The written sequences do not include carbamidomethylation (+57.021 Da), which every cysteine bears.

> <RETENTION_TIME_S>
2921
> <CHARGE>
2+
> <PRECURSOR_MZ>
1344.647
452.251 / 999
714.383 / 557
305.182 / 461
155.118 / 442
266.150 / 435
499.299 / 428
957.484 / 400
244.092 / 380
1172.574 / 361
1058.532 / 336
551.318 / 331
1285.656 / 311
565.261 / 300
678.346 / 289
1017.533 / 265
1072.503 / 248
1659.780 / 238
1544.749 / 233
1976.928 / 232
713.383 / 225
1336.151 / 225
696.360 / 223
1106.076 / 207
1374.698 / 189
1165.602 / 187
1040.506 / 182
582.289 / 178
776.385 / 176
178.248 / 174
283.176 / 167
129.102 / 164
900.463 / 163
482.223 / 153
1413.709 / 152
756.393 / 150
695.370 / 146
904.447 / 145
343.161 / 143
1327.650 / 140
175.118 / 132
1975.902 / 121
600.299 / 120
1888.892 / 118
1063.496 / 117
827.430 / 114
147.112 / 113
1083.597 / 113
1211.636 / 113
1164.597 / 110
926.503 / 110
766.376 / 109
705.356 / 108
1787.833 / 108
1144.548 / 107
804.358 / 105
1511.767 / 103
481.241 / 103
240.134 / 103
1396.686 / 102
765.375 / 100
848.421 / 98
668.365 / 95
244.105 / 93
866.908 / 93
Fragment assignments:
ion	m/z
y1	147.112
y3	305.182
y4	452.251
y5	551.318
y6	714.383
y7	900.463
y8	957.484
y9	1058.532
y10	1172.574
y11	1285.656
y12	1413.709
y13	1544.749
y14	1659.780
y15	1787.833
y16	1888.892
b2	283.176
b5	600.299
b6	713.383
b10	1144.548
y1-H2O	129.102
y12-NH3	1396.686
b2-NH3	266.150
b4-H2O	481.241
b4-NH3	482.223
b5-H2O	582.289
b6-H2O	695.370
b6-NH3	696.360
int(QD)	244.092
Ranked matches:
  [Delta:H(2)C(2)]-QKSETISTQDMQLNTGWYVFGTK	0.30
  something else	0.70

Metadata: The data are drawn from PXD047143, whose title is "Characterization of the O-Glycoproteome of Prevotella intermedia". Source organism: Prevotella intermedia ATCC 25611 = DSM 20706. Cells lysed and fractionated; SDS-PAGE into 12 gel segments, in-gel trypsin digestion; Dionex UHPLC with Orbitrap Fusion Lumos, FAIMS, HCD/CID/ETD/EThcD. Recorded for this sample: strain: ATCC 25611. For digestion, trypsin was used. Instrument for these spectra: Orbitrap Fusion Lumos.